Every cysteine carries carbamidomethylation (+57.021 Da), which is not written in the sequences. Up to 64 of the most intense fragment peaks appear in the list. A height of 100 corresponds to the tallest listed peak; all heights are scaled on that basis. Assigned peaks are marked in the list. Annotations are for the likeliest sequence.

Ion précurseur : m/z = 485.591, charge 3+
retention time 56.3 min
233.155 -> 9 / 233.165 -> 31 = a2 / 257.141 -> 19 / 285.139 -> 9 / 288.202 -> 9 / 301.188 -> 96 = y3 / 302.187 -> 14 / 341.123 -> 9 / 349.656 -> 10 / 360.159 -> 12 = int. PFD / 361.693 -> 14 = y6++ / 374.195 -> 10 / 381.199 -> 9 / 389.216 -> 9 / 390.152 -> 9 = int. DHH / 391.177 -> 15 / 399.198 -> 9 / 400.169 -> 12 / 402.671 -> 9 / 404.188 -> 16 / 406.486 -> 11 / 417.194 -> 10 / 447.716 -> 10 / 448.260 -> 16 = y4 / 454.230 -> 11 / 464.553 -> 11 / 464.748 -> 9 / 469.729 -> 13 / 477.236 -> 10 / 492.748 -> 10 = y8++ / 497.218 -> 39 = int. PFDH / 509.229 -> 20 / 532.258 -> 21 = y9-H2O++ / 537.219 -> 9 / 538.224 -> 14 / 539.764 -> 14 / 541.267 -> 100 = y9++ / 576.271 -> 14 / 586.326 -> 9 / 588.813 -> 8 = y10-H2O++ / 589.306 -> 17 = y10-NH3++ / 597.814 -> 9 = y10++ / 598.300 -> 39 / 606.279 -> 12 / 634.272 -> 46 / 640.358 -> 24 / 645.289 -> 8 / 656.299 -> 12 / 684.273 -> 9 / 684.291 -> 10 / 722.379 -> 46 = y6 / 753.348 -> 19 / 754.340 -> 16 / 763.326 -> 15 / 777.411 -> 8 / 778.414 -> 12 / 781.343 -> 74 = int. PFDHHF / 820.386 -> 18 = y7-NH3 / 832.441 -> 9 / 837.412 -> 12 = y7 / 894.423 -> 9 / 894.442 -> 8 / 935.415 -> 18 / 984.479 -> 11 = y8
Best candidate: FLLPFDHHFPGK - 0.99
PTMs: none
Bonds covered: 7 of 11

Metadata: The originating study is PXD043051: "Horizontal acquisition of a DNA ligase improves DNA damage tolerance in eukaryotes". The sample material stems from Adineta vaga. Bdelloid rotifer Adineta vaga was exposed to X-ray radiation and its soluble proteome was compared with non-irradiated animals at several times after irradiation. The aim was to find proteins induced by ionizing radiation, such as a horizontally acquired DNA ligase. Experimental condition: material: whole animal soluble protein extract. Protein digestion was performed with trypsin. Instrument of acquisition: timsTOF Pro.